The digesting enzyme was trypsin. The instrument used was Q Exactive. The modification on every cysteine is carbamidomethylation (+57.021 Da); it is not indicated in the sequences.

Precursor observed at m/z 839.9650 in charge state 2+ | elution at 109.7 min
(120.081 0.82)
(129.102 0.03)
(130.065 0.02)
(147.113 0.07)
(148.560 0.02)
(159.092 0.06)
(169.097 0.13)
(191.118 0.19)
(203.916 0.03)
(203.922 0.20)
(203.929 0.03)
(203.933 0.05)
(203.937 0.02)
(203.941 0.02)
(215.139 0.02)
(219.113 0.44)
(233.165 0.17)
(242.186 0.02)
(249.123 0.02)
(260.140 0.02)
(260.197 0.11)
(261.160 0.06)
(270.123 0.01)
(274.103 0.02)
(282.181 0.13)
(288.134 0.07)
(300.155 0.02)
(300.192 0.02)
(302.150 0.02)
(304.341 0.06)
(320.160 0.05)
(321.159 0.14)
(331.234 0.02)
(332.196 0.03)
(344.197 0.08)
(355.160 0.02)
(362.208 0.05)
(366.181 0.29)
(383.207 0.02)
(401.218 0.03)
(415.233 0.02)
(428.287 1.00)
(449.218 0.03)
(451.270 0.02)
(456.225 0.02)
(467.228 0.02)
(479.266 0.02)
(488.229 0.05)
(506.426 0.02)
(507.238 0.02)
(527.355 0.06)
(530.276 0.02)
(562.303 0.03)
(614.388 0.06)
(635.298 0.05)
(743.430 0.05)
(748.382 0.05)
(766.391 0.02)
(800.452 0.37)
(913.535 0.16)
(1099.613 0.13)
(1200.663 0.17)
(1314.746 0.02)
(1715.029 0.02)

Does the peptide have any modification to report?
Negative.

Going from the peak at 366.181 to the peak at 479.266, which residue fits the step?
The two peaks differ by 113.085; this matches leucine or isoleucine (L/I), residue mass 113.084.

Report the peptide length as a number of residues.
It has 15 residues.

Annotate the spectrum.
* 120.081 = immonium F
* 129.102 = y1-18
* 147.113 = y1
* 159.092 = immonium W
* 169.097 = int(PA)
* 191.118 = a2
* 215.139 = int(IT)
* 219.113 = b2
* 233.165 = int(FI-28)
* 242.186 = y2-18
* 260.140 = int(TW-28)
* 260.197 = y2
* 261.160 = int(FI)
* 270.123 = int(TW-18)
* 274.103 = int(GES)
* 282.181 = int(PAL)
* 288.134 = int(TW)
* 300.155 = int(IGE)
* 331.234 = y3
* 332.196 = int(AFI)
* 344.197 = int(FIT-18)
* 362.208 = int(FIT)
* 366.181 = b3
* 383.207 = int(ITW-18)
* 401.218 = int(ITW)
* 428.287 = y4
* 451.270 = a4
* 479.266 = b4
* 527.355 = y5
* 562.303 = b5-18
* 614.388 = y6
* 743.430 = y7
* 748.382 = b6-18
* 766.391 = b6
* 800.452 = y8
* 913.535 = y9
* 1099.613 = y10
* 1200.663 = y11

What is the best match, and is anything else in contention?
FAFITWIGESVPALK, probability 99%

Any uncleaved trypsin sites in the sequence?
Missed cleavages: none.

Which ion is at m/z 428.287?
The peak at m/z 428.287 belongs to y4, i.e. the last 4 residues (PALK), charge 1+.

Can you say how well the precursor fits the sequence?
By calculation the m/z is 839.9638, which means an error of +1.4 ppm.

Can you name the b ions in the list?
b2, b3, b4 and b6.